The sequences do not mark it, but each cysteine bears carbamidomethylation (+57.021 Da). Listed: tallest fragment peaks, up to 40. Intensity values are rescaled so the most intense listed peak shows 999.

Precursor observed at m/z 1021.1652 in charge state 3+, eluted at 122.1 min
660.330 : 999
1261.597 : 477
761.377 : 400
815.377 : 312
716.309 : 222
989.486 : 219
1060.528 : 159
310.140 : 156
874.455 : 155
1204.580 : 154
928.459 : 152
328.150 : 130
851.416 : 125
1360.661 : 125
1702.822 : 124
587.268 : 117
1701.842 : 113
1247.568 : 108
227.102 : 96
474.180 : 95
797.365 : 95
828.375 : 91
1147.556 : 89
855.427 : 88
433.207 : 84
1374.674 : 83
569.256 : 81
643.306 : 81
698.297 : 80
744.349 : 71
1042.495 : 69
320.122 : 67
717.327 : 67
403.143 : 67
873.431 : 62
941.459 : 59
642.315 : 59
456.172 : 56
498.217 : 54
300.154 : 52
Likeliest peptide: ASEDALEVIN[Deamidated]GFLPETLGGSADLTPSNNTK
Conf.: moderate
Ion assignments: y6 660.330, y7 761.377, y8 874.455, y9 989.486, y10 1060.528, y11 1147.556, y12 1204.580, y13 1261.597, y14 1374.674, y17 1701.842, y17(2+) 851.416, b4 403.143, b5 474.180, b6 587.268, b7 716.309, b8 815.377, b9 928.459, b12 1247.568, b13 1360.661, y6-H2O 642.315, y6-NH3 643.306, y7-NH3 744.349, b5-H2O 456.172, b6-H2O 569.256, b7-H2O 698.297, b8-H2O 797.365, internal PE 227.102, internal DAL 300.154, internal PET-H2O 310.140, internal N[Deamidated]GF 320.122, internal PET 328.150, internal IN[Deamidated]GF 433.207

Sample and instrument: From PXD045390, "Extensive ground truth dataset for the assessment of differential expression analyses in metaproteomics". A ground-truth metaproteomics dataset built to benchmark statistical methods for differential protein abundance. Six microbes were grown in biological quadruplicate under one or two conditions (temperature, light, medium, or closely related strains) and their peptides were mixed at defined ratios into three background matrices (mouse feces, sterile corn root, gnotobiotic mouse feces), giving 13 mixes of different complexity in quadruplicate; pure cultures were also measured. Digestion protease: trypsin. Run on Orbitrap Exploris 480, fragmented with HCD.